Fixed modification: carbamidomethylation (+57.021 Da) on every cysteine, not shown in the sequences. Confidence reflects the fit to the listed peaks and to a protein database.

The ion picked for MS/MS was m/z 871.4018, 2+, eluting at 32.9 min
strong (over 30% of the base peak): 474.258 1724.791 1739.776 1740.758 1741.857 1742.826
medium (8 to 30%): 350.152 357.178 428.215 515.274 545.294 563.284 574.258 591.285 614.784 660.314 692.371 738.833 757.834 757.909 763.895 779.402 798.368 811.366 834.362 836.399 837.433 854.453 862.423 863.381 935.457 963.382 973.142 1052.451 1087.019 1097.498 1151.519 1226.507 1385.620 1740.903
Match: NIEAYNEESFAPQ[Deamidated]TK (confidence 90%)
Modifications: deamidation on Q13; Chemical formula: C76H112N18O29; Monoisotopic mass: 1740.7843 Da; Matched intensity: 29%; Backbone bonds with an ion: 9 of 14; Protein's organism: Chryseobacterium nematophagum; Precursor neutral mass: 1740.789 Da
Explained peaks: b3 = 357.178, b4 = 428.215, y4 = 474.258, y5 = 545.294, a5 = 563.284, b5-NH3 = 574.258, b5 = 591.285, y6 = 692.371, y13++ = 757.834, y7 = 779.402, b7 = 834.362, y10 = 1151.519, y12 = 1385.620

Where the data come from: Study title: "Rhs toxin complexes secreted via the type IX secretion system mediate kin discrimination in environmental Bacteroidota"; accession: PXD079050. The sample is from Chryseobacterium nematophagum. Sample details: material: culture supernatant (secreted proteins); genotype: wild type; time: overnight culture; extract: TCA precipitation. Proteolysis: trypsin. Measurements were performed with timsTOF HT as the instrument.